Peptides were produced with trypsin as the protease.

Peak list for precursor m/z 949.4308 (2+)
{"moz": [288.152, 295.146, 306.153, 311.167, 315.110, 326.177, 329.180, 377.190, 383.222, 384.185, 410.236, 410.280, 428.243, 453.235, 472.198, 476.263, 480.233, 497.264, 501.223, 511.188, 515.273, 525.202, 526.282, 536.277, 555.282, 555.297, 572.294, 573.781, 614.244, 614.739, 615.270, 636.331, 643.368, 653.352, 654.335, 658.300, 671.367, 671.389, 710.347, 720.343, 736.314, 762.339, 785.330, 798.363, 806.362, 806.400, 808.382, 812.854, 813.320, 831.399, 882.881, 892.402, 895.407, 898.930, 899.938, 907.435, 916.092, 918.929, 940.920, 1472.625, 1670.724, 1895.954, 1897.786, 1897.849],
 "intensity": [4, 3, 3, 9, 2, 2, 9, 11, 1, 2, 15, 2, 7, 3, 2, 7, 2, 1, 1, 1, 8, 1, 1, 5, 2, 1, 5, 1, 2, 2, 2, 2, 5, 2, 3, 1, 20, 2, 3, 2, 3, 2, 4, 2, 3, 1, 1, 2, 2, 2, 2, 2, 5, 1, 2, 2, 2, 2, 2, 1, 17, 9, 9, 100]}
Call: (cam)-GITVSGVC(cam)C(cam)TSNEVAMR (confidence 0.90)
Modified residues: carbamidomethylation on the N-terminus, carbamidomethylation on C8 and carbamidomethylation on C9
Monoisotopic mass: 1896.8492 Da
Mass error: -1.1 ppm
Matched intensity: 71%
Bond coverage: 13 of 16
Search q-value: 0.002
Precursor neutral mass: 1896.847 Da
Order not shown by the fragments: S11-E13, M16-R17
Assigned peaks: internal TVS (288.152), y2 (306.153), b3-H2O (311.167), b3 (329.180), y3 (377.190), b4-H2O (410.236), b4 (428.243), y4 (476.263), b5-H2O (497.264), b5 (515.273), b6 (572.294), y10^2 (614.244), a7 (643.368), b7-H2O (653.352), b7 (671.367), y14^2 (785.330), y7 (806.362), b8 (831.399), y16^2 (892.402), y8 (907.435), precursor-NH3^2 (940.920), y15 (1670.724), precursor (1897.849)